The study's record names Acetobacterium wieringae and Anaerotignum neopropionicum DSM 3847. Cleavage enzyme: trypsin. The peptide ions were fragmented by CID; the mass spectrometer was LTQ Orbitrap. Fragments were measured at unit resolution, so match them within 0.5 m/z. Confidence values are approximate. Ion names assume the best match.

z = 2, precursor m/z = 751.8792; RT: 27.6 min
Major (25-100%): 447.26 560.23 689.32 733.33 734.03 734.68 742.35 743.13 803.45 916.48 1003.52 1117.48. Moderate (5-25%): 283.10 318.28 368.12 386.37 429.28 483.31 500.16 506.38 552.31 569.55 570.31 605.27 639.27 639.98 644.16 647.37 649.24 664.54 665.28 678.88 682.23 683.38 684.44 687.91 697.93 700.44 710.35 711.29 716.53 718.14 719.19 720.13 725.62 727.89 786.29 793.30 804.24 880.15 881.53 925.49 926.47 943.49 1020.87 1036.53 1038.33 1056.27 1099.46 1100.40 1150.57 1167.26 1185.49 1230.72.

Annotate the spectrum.
y3 +NGK 318.28, y4 +E 447.26, y5 +L 560.23, y6 +E 689.32, y7 +N 803.45, y8 +I 916.48, y9 +S 1003.52, y10 +N 1117.48, y11 +L 1230.72, y13^2 +SG 687.91, y14^2 +G 716.53, b5 386.37, b6 +N 500.16, b8 +SI 700.44, b10 +NE 943.49, b12 +LE 1185.49, y4-18 429.28, b5-18 368.12, b6-17 483.31, b10-18 925.49, b10-17 926.47, p-18^2 743.13

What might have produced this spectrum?
AGSGLNSINELENGK
Chance of being right: 99%
Close rivals: none